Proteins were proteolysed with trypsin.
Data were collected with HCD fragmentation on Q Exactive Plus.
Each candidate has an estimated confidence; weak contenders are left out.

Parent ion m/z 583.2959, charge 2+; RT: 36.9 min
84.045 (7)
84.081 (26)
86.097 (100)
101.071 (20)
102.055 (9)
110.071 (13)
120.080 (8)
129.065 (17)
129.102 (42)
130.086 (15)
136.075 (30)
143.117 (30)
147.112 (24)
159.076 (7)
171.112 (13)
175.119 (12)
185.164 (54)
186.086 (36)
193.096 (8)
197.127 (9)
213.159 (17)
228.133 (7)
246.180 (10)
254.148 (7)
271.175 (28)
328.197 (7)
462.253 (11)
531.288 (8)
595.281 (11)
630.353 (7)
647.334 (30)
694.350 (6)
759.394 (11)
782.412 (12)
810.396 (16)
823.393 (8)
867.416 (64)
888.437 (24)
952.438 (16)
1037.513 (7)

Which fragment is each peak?
147.112: y1
246.180: y2
462.253: y4
647.334: y6
810.396: y7
867.416: y8
1037.513: y10
129.065: b2
186.086: b3
129.102: y1-H2O
130.086: y1-NH3
101.071: a2
143.117: internal GL-CO
171.112: internal GL
228.133: internal GLG
84.045: imm(E-H2O)
84.081: imm(K-NH3)
86.097: imm(L/I)
102.055: imm(E)
136.075: imm(Y)

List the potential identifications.
- GAGLGYGQSEVK [confident]

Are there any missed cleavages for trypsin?
No missed cleavages.

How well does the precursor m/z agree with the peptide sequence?
Theoretical m/z 583.2960; mass error -0.2 ppm.

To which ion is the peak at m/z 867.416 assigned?
At m/z 867.416 the ion is y8, which denotes the last 8 residues (GYGQSEVK), charge 1+.